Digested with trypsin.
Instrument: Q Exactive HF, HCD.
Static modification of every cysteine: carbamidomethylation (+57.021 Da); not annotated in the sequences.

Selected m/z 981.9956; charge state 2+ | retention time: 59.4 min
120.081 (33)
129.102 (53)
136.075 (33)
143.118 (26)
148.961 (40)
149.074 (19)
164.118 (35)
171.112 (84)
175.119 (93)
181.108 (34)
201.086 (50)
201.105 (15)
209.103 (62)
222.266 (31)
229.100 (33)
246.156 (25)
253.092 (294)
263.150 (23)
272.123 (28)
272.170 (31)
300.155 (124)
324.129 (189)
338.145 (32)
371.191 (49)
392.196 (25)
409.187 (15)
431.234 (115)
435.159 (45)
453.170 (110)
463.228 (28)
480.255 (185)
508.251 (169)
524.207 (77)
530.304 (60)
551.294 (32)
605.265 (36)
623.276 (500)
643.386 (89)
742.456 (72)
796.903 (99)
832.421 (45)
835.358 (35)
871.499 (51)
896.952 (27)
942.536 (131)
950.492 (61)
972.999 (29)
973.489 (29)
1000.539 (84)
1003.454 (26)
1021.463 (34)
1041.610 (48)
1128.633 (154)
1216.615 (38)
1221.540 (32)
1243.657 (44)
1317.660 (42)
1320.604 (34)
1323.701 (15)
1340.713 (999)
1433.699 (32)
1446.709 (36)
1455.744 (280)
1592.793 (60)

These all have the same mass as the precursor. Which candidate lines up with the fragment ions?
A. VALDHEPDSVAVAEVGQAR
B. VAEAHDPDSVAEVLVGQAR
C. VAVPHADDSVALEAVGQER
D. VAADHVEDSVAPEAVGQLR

Answer B: VAEAHDPDSVAEVLVGQAR. Matched b and y ions per candidate: 7 for A, 27 for B, 3 for C and 5 for D.

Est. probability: 99%
Matched peaks: a2 at 143.12; b2 at 171.11; y1 at 175.12; int AH-CO at 181.11; int AE at 201.09; int AH at 209.10; y2 at 246.16; int HD at 253.09; int AEA at 272.12; b3 at 300.16; int AHD at 324.13; int EAH at 338.15; b4 at 371.19; y4 at 431.23; int EAHD at 453.17; a5 at 480.26; b5 at 508.25; y5 at 530.30; b6-H2O at 605.27; b6 at 623.28; y6 at 643.39; y7 at 742.46; y15++ at 796.90; y16++ at 832.42; b8 at 835.36; y8 at 871.50; y17++ at 896.95; y9 at 942.54; precursor-H2O++ at 973.00; precursor-NH3++ at 973.49; b10-H2O at 1003.45; b10 at 1021.46; y10 at 1041.61; y11 at 1128.63; b12 at 1221.54; y12 at 1243.66; b13 at 1320.60; y13-NH3 at 1323.70; y13 at 1340.71; b14 at 1433.70; y14 at 1455.74; y15 at 1592.79